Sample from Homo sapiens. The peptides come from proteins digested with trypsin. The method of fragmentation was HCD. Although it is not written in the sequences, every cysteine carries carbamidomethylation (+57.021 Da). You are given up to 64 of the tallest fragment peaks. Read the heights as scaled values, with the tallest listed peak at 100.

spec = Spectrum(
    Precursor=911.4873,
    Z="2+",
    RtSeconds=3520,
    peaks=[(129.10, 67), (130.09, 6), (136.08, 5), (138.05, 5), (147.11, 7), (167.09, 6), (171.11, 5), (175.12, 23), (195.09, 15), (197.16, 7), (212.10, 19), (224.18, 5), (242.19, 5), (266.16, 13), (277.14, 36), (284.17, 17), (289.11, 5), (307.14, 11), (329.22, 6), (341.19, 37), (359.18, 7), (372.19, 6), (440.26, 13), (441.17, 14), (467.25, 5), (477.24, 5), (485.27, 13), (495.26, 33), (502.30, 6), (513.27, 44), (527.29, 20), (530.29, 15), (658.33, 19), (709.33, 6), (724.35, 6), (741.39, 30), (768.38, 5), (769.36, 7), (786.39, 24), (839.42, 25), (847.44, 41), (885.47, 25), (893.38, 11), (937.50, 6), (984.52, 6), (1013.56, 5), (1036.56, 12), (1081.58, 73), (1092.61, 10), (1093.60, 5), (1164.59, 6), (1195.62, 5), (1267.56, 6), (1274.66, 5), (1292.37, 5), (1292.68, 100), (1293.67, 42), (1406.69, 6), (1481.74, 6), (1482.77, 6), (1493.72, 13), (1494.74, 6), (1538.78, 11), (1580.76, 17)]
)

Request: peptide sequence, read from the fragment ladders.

The precursor sits at m/z 911.4873 with charge 2+, so the neutral mass is 1820.960 Da.

Reading from the C-terminal end, the y series starts at water plus a proton (19.018):
y1 147.11: +128.09 = K
y2 284.17: +137.06 = H
y3 341.19: +57.02 = G
y4 440.26: +99.07 = V
y5 527.29: +87.03 = S
y6 658.33: +131.04 = M
y7 786.39: +128.06 = Q
y8 885.47: +99.08 = V
y10 1081.58: +196.11 = a gap consistent with P + V
y11 1195.62: +114.04 = N
y12 1292.68: +97.06 = P
Gap between the last y ion and the whole peptide (MH+): 529.29 = unidentified residues

b series, N-terminal residue first, counted from a proton (1.007):
b2 242.19: +241.18 = a gap consistent with K + L/I
b3 329.22: +87.03 = S
b5 530.29: +201.07 = a gap consistent with N + S
b7 741.39: +211.10 = a gap consistent with N + P
b9 937.50: +196.11 = a gap consistent with P + V
b10 1036.56: +99.06 = V
b(n) 1538.78: +502.22 = unidentified residues
The last b ion falls 265.18 short of MH+ minus water, which corresponds to unidentified residues

From these steps alone: <241.18>S<201.07>PN<196.11>VQMSVGHK.

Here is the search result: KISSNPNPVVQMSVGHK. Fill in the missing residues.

241.18: KI, 241.179 by calculation
201.07: SN, 201.075 by calculation
196.11: PV, 196.121 by calculation
Calculated mass 1820.957 Da; observed 1820.960 Da.

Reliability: 0.99
Peak labels: y1-H2O (129.10) | y1-NH3 (130.09) | y1 (147.11) | GH-CO internal (167.09) | GH internal (195.09) | NP internal (212.10) | b2-H2O (224.18) | b2 (242.19) | y2-H2O (266.16) | y2 (284.17) | SSN internal (289.11) | b3 (329.22) | y3 (341.19) | y4 (440.26) | a5 (502.30) | b5-NH3 (513.27) | y5 (527.29) | b5 (530.29) | y6 (658.33) | b7-NH3 (724.35) | b7 (741.39) | y7-H2O (768.38) | y7-NH3 (769.36) | y7 (786.39) | y16(2+) (847.44) | y8 (885.47) | b9 (937.50) | y9 (984.52) | b10 (1036.56) | y10 (1081.58) | y11 (1195.62) | y12-H2O (1274.66) | y12 (1292.68) | y13 (1406.69) | b15 (1538.78) | y15 (1580.76)